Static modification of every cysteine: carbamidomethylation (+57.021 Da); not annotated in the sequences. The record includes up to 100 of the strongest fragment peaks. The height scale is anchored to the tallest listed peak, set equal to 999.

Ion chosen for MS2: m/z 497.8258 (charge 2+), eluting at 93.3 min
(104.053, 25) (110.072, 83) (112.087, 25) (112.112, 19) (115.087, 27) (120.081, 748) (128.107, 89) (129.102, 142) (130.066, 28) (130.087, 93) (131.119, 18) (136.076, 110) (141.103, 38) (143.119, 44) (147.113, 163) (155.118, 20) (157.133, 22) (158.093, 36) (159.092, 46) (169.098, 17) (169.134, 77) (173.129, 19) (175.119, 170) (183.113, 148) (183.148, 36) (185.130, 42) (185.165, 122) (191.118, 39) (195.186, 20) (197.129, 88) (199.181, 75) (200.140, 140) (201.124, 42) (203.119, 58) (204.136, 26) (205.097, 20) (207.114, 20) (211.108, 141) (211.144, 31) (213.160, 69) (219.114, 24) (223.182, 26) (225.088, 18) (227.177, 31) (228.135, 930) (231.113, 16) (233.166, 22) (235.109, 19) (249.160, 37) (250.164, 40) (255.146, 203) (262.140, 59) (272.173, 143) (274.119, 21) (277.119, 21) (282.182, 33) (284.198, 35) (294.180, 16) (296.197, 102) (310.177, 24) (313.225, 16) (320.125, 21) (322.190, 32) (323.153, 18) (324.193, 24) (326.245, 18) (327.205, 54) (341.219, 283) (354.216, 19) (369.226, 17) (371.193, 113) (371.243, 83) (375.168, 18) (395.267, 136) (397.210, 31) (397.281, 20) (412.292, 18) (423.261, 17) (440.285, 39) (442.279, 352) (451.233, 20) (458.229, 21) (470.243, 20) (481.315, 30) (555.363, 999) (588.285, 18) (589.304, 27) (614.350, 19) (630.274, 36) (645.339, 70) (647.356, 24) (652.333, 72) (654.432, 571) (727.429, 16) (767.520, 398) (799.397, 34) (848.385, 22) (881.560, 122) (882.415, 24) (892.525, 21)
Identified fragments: 112.087 -> R-NH3 immonium, 157.133 -> internal LA-CO, 158.093 -> y1-NH3, 169.134 -> internal VP-CO, 175.119 -> y1, 185.130 -> internal LA, 185.165 -> internal LV-CO, 197.129 -> internal VP, 200.140 -> a2, 211.108 -> b2-NH3, 213.160 -> internal LV, 228.135 -> b2, 255.146 -> y2-NH3, 272.173 -> y2, 284.198 -> internal VLA, 313.225 -> a3, 324.193 -> b3-NH3, 326.245 -> internal LVL, 327.205 -> internal NLV, 341.219 -> b3, 354.216 -> y3-NH3, 371.243 -> y3, 397.281 -> internal LVLA, 412.292 -> a4, 423.261 -> b4-NH3, 440.285 -> b4, 442.279 -> y4, 555.363 -> y5, 654.432 -> y6, 767.520 -> y7, 881.560 -> y8
Assignment: LNLVLAVPR 0.99
Modified residues: none | Bonds covered: 8 of 8 | From protein: Uncharacterized protein (101738880, A0A8R2R959) | Position in protein: 99-107 | Species: Bombyx mori | Neutral mass: 993.637 Da | Order not shown by the fragments: none

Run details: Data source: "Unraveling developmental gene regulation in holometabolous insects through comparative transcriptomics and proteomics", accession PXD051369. Species sampled: Bombyx mori. Experimental condition: material: whole animal; time: pupa, day 3 post-pupation; stage: pupa. Peptides were produced with trypsin as the protease. The mass spectrometer used was Orbitrap Exploris 480, with HCD as the fragmentation method.